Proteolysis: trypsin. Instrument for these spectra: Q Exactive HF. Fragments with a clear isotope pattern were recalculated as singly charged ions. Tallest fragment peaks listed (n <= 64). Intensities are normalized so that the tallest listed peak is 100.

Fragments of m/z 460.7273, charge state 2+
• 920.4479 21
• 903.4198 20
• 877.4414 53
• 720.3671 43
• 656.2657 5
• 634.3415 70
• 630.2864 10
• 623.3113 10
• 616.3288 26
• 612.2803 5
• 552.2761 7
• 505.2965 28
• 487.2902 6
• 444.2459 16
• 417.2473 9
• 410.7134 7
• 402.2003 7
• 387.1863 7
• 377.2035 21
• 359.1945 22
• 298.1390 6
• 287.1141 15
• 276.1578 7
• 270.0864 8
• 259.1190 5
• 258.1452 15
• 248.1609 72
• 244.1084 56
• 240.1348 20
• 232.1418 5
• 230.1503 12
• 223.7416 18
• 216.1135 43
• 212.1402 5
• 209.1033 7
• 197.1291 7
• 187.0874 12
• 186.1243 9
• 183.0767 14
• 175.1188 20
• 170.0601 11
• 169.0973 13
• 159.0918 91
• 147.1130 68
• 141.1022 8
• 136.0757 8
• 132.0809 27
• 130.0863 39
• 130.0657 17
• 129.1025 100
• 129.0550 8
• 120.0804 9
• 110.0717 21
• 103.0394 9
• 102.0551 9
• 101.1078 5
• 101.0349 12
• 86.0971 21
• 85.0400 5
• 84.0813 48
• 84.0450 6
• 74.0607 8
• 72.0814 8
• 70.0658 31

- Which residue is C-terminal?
  K, that is, lysine.

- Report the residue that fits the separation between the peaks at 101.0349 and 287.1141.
  It works out to 186.0792, which fits tryptophan (W) (residue mass 186.0793).

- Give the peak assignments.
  {"129.1025": "y1-H2O+", "159.0918": "immonium W", "248.1609": "y2+", "634.3415": "y5+", "147.1130": "y1+", "84.0813": "immonium K-NH3", "130.0863": "y1-NH3+", "505.2965": "y4+", "616.3288": "y5-H2O+", "359.1945": "y3-H2O+", "377.2035": "y3+", "920.4479": "precursor+", "287.1141": "b2+", "230.1503": "y2-H2O+", "101.0349": "b1+", "102.0551": "immonium E", "74.0607": "immonium T", "410.7134": "y6++", "387.1863": "internal EKE", "402.2003": "y6-NH3++", "84.0450": "immonium E-H2O", "487.2902": "y4-H2O+", "656.2657": "b5-NH3+", "259.1190": "a2+", "101.1078": "immonium K"}

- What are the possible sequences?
  (carb)-GWEKETK, 90%

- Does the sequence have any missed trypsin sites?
  1 left uncut: after K4.

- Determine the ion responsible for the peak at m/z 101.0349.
  m/z 101.0349 corresponds to b1+, i.e. the first residue (G), charge 1+.

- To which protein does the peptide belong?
  Elongation factor 1-alpha (TEF1, P02994, Saccharomyces cerevisiae), residues 211 to 217.